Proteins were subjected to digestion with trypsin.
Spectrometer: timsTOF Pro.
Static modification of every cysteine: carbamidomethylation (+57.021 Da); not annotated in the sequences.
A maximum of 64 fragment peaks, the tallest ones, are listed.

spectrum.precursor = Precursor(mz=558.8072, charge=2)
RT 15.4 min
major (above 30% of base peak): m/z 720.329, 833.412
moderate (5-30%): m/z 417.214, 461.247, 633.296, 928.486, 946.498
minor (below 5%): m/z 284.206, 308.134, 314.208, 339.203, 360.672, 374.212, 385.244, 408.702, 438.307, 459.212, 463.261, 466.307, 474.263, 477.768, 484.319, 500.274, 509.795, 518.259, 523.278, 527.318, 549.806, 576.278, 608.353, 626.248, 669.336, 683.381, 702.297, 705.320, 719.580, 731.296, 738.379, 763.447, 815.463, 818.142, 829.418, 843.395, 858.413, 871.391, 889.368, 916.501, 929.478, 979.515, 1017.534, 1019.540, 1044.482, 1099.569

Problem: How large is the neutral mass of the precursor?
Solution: The expression (m/z − 1.00728) × 2 evaluates to 1115.600 Da.

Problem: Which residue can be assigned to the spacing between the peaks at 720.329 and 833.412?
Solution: Difference 113.083, in line with leucine or isoleucine (L/I) (residue mass 113.084).

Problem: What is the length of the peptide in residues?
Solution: The peptide has 11 residues.

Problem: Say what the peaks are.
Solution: 374.212 -> y3, 461.247 -> y4, 576.278 -> y5, 633.296 -> y6, 720.329 -> y7, 360.672 -> y7^2, 833.412 -> y8, 417.214 -> y8^2, 946.498 -> y9, 1017.534 -> y10, 484.319 -> b5, 408.702 -> y8-NH3^2, 928.486 -> y9-H2O, 929.478 -> y9-NH3, 466.307 -> b5-H2O, 549.806 -> precursor-H2O^2, 314.208 -> int(LLS), 385.244 -> int(ALLS)

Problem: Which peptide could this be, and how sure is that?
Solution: VALLSGDSQAR
Match probability: 99%
Could also be: nothing close

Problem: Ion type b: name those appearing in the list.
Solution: b5.

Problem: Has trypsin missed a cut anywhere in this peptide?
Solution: The peptide contains none.

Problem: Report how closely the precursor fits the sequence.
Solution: The calculated m/z is 558.8040, so the error is +5.7 ppm.

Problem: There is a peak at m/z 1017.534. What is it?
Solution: That's y10 at m/z 1017.534, in other words the last 10 residues (ALLSGDSQAR), charge 1+.